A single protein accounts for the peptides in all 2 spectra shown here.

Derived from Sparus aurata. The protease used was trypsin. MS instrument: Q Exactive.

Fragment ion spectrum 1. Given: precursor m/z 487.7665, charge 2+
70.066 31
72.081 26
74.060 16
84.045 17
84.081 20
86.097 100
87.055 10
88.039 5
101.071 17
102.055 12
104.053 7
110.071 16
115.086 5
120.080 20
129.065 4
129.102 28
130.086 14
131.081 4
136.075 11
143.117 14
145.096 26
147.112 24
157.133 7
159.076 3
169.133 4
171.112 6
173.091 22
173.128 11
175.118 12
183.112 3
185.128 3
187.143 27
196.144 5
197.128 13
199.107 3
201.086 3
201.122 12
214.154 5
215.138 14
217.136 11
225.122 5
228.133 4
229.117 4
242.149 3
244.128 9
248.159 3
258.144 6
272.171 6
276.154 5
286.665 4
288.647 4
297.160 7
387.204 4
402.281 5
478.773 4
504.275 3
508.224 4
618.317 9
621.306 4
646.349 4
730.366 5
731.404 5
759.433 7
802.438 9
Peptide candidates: {"TAALNSLER": "very high, 99%"}
Peak identities: 175.118 = y1 +R, 504.275 = y4 +SLE, 618.317 = y5 +N, 731.404 = y6 +L, 802.438 = y7 +A, 173.091 = b2 +TA, 244.128 = b3 +A, 74.060 = a1, 145.096 = a2, 84.045 = immonium E-H2O, 86.097 = immonium L/I, 87.055 = immonium N, 102.055 = immonium E

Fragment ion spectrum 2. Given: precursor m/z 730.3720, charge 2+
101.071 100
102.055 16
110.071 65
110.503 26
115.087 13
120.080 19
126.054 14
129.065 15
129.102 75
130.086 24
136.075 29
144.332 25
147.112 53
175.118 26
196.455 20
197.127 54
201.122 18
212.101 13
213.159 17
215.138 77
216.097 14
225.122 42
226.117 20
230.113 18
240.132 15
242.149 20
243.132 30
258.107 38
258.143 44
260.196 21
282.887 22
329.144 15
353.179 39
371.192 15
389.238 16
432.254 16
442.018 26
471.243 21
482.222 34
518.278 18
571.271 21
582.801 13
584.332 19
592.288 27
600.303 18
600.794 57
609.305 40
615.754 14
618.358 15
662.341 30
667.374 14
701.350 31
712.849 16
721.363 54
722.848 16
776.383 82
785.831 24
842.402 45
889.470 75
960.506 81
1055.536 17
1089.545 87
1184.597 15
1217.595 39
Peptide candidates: {"ELQEALNTEREK": "very high, 99%"}
Peak identities: 147.112 = y1 +K, 432.254 = y3 +RE, 662.341 = y5 +TE, 776.383 = y6 +N, 889.470 = y7 +L, 960.506 = y8 +A, 1089.545 = y9 +E, 1217.595 = y10 +Q, 609.305 = y10++, 243.132 = b2 +EL, 371.192 = b3 +Q, 571.271 = b5 +EA, 1184.597 = b10, 129.102 = y1-H2O, 130.086 = y1-NH3, 258.143 = y2-H2O, 600.303 = y10-H2O++, 600.794 = y10-NH3++, 225.122 = b2-H2O, 353.179 = b3-H2O, 482.222 = b4-H2O, 102.055 = a1, 215.138 = a2, 721.363 = precursor-H2O++, 216.097 = internal NT, 230.113 = internal QE-CO, 242.149 = internal LQ, 258.107 = internal QE, 329.144 = internal QEA, 101.071 = immonium Q

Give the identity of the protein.
Translocated promoter region, nuclear basket protein (TPR, A0A671VJL2).